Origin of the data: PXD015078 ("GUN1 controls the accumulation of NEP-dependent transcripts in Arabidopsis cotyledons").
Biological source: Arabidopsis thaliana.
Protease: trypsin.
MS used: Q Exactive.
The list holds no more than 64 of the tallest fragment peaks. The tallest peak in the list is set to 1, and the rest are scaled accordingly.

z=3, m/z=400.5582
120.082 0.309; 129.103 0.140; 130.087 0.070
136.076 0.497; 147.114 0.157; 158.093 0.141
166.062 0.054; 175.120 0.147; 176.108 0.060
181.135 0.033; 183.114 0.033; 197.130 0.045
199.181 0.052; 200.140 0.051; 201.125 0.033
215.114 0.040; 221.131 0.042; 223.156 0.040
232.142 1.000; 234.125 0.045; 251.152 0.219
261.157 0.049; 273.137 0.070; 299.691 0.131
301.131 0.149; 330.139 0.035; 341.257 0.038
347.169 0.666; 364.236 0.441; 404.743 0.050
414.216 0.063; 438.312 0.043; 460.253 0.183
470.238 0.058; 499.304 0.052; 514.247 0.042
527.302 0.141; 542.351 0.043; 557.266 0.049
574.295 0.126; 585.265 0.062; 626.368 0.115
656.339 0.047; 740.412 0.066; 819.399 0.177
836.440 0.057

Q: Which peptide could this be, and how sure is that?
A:
1) LIHYVNLDGR (confidence 0.95)
2) LHIYVNLDGR (confidence 0.05)
Two adjacent residues could be the other way round.

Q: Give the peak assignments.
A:
175.120: y1 +R
232.142: y2 +G
347.169: y3 +D
460.253: y4 +L
574.295: y5 +N
364.236: b3 +LIH
527.302: b4 +Y
626.368: b5 +V
740.412: b6 +N
158.093: y1-NH3
215.114: y2-NH3
330.139: y3-NH3
557.266: y5-NH3
656.339: y6-NH3
819.399: y7-NH3
199.181: a2
499.304: a4
223.156: IH-CO internal
251.152: IH internal
273.137: HY-CO internal
301.131: HY internal
414.216: IHY internal
514.247: HYVN internal
136.076: imm Y

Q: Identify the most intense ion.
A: The m/z 232.142 peak is y2, meaning the last 2 residues (GR), charge 1+.